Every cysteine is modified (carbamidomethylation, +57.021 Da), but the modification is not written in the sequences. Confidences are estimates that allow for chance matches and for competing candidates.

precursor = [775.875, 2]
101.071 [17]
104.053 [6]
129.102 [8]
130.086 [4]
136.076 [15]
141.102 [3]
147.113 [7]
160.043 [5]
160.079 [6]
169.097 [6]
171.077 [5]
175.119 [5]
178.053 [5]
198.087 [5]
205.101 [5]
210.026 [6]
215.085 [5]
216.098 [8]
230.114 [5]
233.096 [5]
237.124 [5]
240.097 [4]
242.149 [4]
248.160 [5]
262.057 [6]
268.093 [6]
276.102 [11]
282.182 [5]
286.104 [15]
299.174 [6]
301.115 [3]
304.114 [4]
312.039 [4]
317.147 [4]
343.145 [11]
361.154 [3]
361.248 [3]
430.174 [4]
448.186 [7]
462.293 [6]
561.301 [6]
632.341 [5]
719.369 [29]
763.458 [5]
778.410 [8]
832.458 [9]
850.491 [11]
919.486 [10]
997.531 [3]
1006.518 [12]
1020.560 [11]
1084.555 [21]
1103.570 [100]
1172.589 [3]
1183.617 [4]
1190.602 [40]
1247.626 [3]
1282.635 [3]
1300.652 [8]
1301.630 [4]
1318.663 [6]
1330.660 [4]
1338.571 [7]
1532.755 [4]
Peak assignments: 175.12 [y1+] | 561.30 [y5+] | 632.34 [y6+] | 719.37 [y7+] | 832.46 [y8+] | 919.49 [y9+] | 1006.52 [y10+] | 1103.57 [y11+] | 1190.60 [y12+] | 1318.66 [y13+] | 233.10 [b2+] | 361.15 [b3+] | 448.19 [b4+] | 1172.59 [y12-H2O+] | 1300.65 [y13-H2O+] | 1301.63 [y13-NH3+] | 215.09 [b2-H2O+] | 343.15 [b3-H2O+] | 430.17 [b4-H2O+] | 205.10 [a2+] | 198.09 [internal QS-H2O] | 216.10 [internal QS] | 230.11 [internal TQ] | 317.15 [internal TQS] | 101.07 [imm. Q] | 104.05 [imm. M]
Rank 1: MTQSPSSLSASLGER
Match confidence: confident, 99%
Chemical formula: C62H107N19O25S; Share of listed intensity explained: 57%; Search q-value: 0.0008; Neutral mass: 1549.735 Da

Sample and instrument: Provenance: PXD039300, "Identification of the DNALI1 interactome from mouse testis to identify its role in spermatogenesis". The sample originates from Mus musculus. The sample: material: testis; genotype: wild type; treatment: anti-DNALI1 immunoprecipitation; extract: anti-DNALI1 immunoprecipitate; method: Orbitrap Fusion HCD DDA. Peptides were produced with trypsin as the protease. Charge deconvolution was applied to those fragments whose charge was readable.